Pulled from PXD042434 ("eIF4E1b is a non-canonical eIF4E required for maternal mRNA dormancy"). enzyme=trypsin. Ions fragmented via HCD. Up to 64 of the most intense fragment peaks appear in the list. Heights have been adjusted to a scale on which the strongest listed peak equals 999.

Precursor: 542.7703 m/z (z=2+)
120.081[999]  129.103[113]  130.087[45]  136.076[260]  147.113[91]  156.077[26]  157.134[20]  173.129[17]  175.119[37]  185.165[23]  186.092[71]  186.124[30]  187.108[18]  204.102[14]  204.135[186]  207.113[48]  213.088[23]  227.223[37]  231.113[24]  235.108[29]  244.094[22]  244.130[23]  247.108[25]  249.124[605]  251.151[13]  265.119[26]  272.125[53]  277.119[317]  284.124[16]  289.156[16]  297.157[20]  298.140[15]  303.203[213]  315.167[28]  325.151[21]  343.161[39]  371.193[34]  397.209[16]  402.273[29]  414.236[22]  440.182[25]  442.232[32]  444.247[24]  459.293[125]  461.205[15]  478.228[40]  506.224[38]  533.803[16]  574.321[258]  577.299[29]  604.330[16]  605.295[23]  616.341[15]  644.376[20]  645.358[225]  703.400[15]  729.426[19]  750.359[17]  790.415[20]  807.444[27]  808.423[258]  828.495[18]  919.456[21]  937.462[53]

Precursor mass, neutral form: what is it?
It is 1083.526 Da, since (m/z − 1.00728) × 2 gives that value.

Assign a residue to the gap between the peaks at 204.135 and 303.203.
The separation is 99.068, consistent with valine (V) at residue mass 99.068.

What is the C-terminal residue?
Lysine, i.e. K.

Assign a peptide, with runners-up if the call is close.
FEYAN(deam)GVVGK [near certain]

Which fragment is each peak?
y1 +K 147.113; y2 +G 204.135; y3 +V 303.203; y4 +V 402.273; y5 +G 459.293; y6 +N(deam) 574.321; y7 +A 645.358; y8 +Y 808.423; y9 +E 937.462; b2 +FE 277.119; b3 +Y 440.182; y1-H2O 129.103; y1-NH3 130.087; y2-H2O 186.124; y2-NH3 187.108; y9-H2O 919.456; a2 249.124; internal YA-CO 207.113; internal YA 235.108; internal AN(deam)G 244.094; internal N(deam)GV 272.125; internal AN(deam)GV 343.161; internal N(deam)GVV 371.193; Imm-F 120.081; Imm-Y 136.076